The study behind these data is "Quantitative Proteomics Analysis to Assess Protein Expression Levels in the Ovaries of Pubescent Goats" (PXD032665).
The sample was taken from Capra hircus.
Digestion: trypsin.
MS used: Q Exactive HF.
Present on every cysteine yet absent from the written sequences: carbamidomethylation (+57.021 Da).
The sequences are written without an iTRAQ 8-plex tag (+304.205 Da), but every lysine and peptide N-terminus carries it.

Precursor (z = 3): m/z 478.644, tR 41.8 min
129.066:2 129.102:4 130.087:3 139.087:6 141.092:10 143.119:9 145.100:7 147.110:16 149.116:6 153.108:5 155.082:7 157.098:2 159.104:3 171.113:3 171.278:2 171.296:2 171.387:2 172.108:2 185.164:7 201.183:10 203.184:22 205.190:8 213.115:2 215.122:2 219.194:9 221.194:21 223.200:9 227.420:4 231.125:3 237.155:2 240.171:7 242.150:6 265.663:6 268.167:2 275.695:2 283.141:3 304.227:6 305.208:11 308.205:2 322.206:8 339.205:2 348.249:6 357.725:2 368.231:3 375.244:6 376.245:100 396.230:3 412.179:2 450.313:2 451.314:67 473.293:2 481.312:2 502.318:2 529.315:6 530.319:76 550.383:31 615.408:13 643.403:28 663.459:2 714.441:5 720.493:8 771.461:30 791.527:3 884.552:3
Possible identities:
1. APGIAGLVK (prob. 99%)
Monoisotopic mass: 1432.9227 Da | Explained intensity: 62% | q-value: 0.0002 | Observed mass: 1432.910 Da | Order taken from the database: none
Annotated peaks:
internal AG	129.066
internal GI	171.113
internal GIA	242.150
y2++	275.695
tag ion	305.208
a1	348.249
b1	376.245
y1	451.314
b2	473.293
y7++	481.312
a3	502.318
b3	530.319
y2	550.383
a4	615.408
b4	643.403
y3	663.459
b5	714.441
y4	720.493
b6	771.461
y5	791.527
b7	884.552